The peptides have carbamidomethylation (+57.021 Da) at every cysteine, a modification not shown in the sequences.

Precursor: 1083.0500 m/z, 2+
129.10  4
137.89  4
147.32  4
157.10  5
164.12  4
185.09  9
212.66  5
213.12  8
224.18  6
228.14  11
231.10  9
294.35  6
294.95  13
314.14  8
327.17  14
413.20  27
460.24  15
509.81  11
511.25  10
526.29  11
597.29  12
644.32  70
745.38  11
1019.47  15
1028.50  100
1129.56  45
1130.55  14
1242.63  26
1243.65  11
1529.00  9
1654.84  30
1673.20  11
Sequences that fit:
1. (ac)-GLNPSPSEVITPWTPSPSEK, probability 90%
Mods: acetylation on the N-terminus | Monoisotopic mass: 2164.0688 Da | Share of listed intensity explained: 77% | Bond coverage: 9 of 19 | Organism: Homo sapiens | Residues the ladder does not order: G1-L2, P4-S5, P6-V9, P12-W13, P15-S16, P17-K20
Assignments: y4 (460.24) | y6 (644.32) | y7 (745.38) | y9 (1028.50) | y10 (1129.56) | y11 (1242.63) | y15 (1654.84) | b2 (213.12) | b3 (327.17) | b5 (511.25) | y1-H2O (129.10) | internal-PS-CO (157.10) | internal-PS (185.09) | internal-LN (228.14) | internal-PSE (314.14) | internal-PSEV (413.20) | internal-PSEVI (526.29) | internal-PSPSEV (597.29)

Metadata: The biological source of the sample is Homo sapiens. The technique used to fragment the peptides was HCD.